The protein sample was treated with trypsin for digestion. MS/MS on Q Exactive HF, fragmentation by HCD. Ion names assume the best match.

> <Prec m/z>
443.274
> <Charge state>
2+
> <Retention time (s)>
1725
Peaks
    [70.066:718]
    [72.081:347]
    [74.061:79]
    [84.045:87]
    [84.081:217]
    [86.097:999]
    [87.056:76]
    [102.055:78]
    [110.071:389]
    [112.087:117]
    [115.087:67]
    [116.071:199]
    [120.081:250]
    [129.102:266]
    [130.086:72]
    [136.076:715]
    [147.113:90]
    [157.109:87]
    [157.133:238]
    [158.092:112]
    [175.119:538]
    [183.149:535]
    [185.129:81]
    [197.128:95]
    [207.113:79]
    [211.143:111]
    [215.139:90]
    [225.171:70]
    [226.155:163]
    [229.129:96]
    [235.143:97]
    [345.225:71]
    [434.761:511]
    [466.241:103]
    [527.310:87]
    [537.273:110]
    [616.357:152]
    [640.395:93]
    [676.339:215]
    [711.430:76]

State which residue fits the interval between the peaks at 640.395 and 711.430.
The interval measures 71.035 and matches alanine (A), residue mass 71.037.

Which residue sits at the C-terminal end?
Arginine, R.

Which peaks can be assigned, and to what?
175.119: y1
616.357: y5
527.310: b4
640.395: b5
711.430: b6
157.109: y1-18
158.092: y1-17
229.129: y2-17
434.761: p-17^2+
86.097: imm L/I
112.087: imm R-17

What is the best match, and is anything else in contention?
RIWAIAR (confidence 99%)

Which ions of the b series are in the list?
b4, b5 and b6.

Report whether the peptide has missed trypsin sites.
The peptide has 1, after R1.